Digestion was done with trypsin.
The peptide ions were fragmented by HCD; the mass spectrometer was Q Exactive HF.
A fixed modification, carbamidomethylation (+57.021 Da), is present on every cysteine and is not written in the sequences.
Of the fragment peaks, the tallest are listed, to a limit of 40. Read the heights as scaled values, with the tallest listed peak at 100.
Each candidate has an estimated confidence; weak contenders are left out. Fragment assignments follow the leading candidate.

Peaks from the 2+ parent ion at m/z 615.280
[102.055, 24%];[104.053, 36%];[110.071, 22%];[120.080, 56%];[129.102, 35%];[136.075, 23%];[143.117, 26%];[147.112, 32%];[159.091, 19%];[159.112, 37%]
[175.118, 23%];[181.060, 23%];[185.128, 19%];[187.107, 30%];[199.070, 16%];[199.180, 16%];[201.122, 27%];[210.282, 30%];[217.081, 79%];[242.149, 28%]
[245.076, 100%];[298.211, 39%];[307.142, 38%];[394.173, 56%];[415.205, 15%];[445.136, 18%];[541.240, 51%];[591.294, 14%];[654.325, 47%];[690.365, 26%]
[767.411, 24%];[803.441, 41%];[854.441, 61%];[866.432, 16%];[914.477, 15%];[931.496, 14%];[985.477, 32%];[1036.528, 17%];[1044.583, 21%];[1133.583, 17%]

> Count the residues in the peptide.
Peptide length = 10 residues.

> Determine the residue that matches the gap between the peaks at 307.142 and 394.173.
The two peaks differ by 87.031; this matches serine (S), residue mass 87.032.

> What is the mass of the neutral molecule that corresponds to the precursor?
Mass (neutral) 1228.545 Da, computed as (m/z − 1.00728) × 2.

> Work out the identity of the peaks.
147.11 -> y1, 307.14 -> y2, 394.17 -> y3, 541.24 -> y4, 654.33 -> y5, 767.41 -> y6, 854.44 -> y7, 985.48 -> y8, 245.08 -> b2, 129.10 -> y1-18, 445.14 -> b4-18, 217.08 -> a2, 201.12 -> internal SL, 102.06 -> immonium E, 104.05 -> immonium M, 120.08 -> immonium F

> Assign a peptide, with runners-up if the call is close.
1. DEMSLLFSCK (99%)

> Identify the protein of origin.
Calbindin-32-like isoform X1 (LOC116306424, A0A6P8J2P9, Actinia tenebrosa), residues 260 to 269.

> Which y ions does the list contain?
y1, y2, y3, y4, y5, y6, y7 and y8.

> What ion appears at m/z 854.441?
That peak, m/z 854.441, is y7: the last 7 residues (SLLFSCK), charge 1+.

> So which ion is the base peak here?
m/z 245.076: b2, the first 2 residues (DE), charge 1+.